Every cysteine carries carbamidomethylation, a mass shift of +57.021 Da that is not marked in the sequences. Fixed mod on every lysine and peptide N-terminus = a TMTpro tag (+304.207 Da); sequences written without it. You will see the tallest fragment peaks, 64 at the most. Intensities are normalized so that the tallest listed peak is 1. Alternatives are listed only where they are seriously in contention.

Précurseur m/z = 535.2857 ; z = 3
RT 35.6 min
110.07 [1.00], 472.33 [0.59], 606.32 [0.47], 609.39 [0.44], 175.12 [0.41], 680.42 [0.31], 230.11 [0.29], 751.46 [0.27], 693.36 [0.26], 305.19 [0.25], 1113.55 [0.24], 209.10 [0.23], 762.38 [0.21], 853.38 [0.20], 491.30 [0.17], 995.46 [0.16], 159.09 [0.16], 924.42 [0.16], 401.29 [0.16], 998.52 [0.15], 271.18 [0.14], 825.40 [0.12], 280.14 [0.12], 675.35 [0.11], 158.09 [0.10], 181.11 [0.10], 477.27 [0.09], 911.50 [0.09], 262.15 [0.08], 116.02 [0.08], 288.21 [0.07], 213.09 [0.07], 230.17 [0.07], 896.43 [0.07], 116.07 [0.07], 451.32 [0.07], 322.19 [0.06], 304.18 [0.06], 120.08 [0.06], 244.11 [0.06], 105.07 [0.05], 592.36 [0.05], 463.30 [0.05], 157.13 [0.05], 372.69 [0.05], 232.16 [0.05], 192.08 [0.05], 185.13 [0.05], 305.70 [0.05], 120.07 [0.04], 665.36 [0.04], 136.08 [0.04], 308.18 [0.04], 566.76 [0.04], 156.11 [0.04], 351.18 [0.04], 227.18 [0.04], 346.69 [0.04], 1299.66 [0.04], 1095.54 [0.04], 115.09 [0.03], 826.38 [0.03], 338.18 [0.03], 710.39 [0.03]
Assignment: WDSCAAHAILR - 99%
PTMs: only the fixed ones; Chemical formula: C64[13C]7H111N19[15N]2O19S; Calculated mass: 1602.8261 Da; Error: +5.7 ppm; Bond coverage: 10 of 10; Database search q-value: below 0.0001; Precursor neutral mass: 1602.835 Da
Peaks accounted for: [(110.07, "imm H"), (157.13, "int(AI-CO)"), (158.09, "y1-NH3"), (159.09, "imm W"), (175.12, "y1"), (181.11, "int(AH-CO)"), (185.13, "int(AI)"), (209.10, "int(AH)"), (227.18, "int(IL)"), (271.18, "y2-NH3"), (280.14, "int(AAH)"), (288.21, "y2"), (305.19, "y5++"), (322.19, "int(HAI)"), (351.18, "int(AAHA)"), (401.29, "y3"), (463.30, "a1"), (472.33, "y4"), (491.30, "b1"), (566.76, "b7++"), (592.36, "y5-NH3"), (606.32, "b2"), (609.39, "y5"), (665.36, "a3"), (675.35, "b3-H2O"), (680.42, "y6"), (693.36, "b3"), (751.46, "y7"), (825.40, "a4"), (853.38, "b4"), (896.43, "a5"), (911.50, "y8"), (924.42, "b5"), (995.46, "b6"), (998.52, "y9"), (1095.54, "y10-H2O"), (1113.55, "y10")]

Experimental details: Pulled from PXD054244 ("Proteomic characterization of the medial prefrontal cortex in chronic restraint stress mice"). Organism(s): Mus musculus. Chronic restraint stress was used to model depression in mice, and proteins of the medial prefrontal cortex were compared between stressed and control mice by TMT-labelled quantitative proteomics. Differential proteins were analysed for functional enrichment, pointing to synaptic function, autophagy and Wnt2b/beta-catenin signalling. Sample conditions: material: medial prefrontal cortex. Proteins were proteolysed with trypsin. Mass spectrometer used: Orbitrap Fusion Lumos.